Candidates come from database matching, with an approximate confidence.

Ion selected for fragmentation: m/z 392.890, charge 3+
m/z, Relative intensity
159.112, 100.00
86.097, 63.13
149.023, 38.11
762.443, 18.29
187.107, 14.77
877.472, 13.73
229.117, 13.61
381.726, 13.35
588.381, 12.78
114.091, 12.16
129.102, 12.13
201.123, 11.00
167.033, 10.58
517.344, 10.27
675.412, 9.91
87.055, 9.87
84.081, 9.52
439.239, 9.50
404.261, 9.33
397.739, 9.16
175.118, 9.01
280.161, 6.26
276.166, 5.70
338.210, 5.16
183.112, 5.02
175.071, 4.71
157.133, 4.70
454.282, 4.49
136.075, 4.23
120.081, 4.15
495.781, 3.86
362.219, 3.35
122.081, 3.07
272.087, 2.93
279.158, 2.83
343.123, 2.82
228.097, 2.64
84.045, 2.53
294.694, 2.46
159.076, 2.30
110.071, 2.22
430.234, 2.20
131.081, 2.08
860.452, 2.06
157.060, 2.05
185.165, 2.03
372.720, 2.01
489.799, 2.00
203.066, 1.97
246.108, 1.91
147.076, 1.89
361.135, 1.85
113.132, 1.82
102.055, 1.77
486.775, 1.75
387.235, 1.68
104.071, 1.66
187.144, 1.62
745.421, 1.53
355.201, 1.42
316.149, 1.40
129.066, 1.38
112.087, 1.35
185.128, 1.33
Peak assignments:
mz,ion
175.12,y1
276.17,y2
404.26,y3
517.34,y4
588.38,y5
294.69,y5²⁺
675.41,y6
338.21,y6²⁺
762.44,y7
381.73,y7²⁺
877.47,y8
439.24,y8²⁺
495.78,y9²⁺
187.11,b2
387.24,y3-NH3
745.42,y7-NH3
372.72,y7-H2O²⁺
860.45,y8-NH3
430.23,y8-H2O²⁺
486.78,y9-H2O²⁺
159.11,a2
131.08,int. SA-CO
147.08,int. SS-CO
157.06,int. SS-H2O
157.13,int. AL-CO
159.08,int. SA
175.07,int. SS
185.13,int. AL
201.12,int. LD-CO
203.07,int. DS
228.10,int. SSA-H2O
229.12,int. LD
246.11,int. SSA
316.15,int. LDS
361.14,int. DSSA
84.08,imm K-NH3
86.10,imm L/I
112.09,imm R-NH3
Top candidate: SVLDSSALKTR
Probability: 99%
PTMs: none | Elemental formula: C49H89N15O18 | Matched intensity: 72% | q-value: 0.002 | Protein match: Uncharacterized protein KIAA1671 (KIAA1671, Q9BY89) | Protein's organism: Homo sapiens | Order not shown by the fragments: S1-V2

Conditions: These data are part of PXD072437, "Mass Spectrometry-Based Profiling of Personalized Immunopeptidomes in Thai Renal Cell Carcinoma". In terms of species, the sample is from Homo sapiens. Recorded for this sample: material: kidney tumour tissue; clinical group: renal cell carcinoma; extract: HLA class I immunopeptides (W6/32 immunoprecipitation); fraction: 1. No protease digestion was performed before the peptides were measured. Recorded on Q Exactive HF.